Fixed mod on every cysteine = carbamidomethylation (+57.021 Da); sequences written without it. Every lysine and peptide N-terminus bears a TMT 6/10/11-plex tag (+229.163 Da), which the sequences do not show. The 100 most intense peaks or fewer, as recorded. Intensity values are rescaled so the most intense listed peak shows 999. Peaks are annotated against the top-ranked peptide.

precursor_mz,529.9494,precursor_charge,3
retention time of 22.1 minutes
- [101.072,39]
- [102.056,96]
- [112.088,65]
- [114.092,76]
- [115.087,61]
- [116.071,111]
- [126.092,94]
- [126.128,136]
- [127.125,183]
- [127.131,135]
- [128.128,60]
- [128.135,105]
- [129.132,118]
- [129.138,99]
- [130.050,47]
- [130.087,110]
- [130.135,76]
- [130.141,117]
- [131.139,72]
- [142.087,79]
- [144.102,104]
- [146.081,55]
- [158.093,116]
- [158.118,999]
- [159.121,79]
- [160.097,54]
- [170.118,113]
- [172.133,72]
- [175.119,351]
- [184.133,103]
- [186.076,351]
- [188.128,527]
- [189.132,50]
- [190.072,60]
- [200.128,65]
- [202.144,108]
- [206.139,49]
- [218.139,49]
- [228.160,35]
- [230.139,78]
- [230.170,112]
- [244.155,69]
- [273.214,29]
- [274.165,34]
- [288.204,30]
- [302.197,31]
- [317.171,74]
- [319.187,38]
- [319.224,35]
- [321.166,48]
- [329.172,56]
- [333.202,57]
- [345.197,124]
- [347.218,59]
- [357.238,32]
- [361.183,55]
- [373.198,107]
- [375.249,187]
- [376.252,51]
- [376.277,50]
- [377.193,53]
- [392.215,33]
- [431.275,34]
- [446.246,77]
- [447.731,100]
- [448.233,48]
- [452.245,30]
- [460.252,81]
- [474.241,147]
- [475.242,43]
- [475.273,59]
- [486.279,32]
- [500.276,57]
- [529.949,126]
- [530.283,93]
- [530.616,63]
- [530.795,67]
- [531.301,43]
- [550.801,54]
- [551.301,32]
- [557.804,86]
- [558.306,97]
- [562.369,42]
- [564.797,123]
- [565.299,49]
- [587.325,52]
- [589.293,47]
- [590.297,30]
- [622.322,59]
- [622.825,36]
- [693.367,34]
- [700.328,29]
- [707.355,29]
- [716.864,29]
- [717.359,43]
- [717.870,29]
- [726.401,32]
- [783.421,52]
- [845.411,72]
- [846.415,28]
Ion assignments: 101.072 imm Q, 102.056 imm E, 112.088 imm R-NH3, 126.128 reporter ion, 127.125 reporter ion, 127.131 reporter ion, 128.128 reporter ion, 128.135 reporter ion, 129.132 reporter ion, 129.138 reporter ion, 130.135 reporter ion, 130.141 reporter ion, 131.139 reporter ion, 158.093 y1-NH3, 175.119 y1, 230.170 tag ion, 345.197 b1, 361.183 y3, 392.215 b5-NH3 2+, 446.246 a2, 460.252 y4, 474.241 b2, 475.242 b2 isotope, 500.276 b7 2+, 529.949 precursor 3+, 530.283 precursor 3+ isotope, 530.616 precursor 3+ 2nd isotope, 557.804 y10 2+, 558.306 y10 2+ isotope, 564.797 b8 2+, 565.299 b8 2+ isotope, 587.325 b3, 589.293 y5, 590.297 y5 isotope, 622.322 y11 2+, 622.825 y11 2+ isotope, 700.328 y6-NH3, 717.359 y6, 726.401 b4-NH3, 783.421 b5-NH3, 845.411 y8, 846.415 y8 isotope
Peptide call: DELRGAQEVGER
Reliability: 0.99
PTMs: only the fixed ones | Chemical formula: C62[13C]4H111N20[15N]O24 | Theoretical neutral mass: 1586.8215 Da | Precursor mass error: +3.0 ppm | Matched intensity: 41% | Backbone bonds with an ion: 9 of 11 | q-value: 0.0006 | Protein match: Plectin (Plec, Q9QXS1) | Location: 1296-1307 | Precursor neutral mass: 1586.826 Da | Order not fixed by the main ion series: G5-A6, G10-E11

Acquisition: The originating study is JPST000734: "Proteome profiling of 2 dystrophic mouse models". Organism of origin: Mus musculus. Experimental condition: strain: C57BL/6 background; material: tibialis anterior muscle; health: mixed: healthy and Duchenne muscular dystrophy models; multiplexed genotypes: wild type, mdx, mdx52 (3 mice each); fraction: IEF fraction 37. The digest was prepared with trypsin. Acquired on Q Exactive with HCD.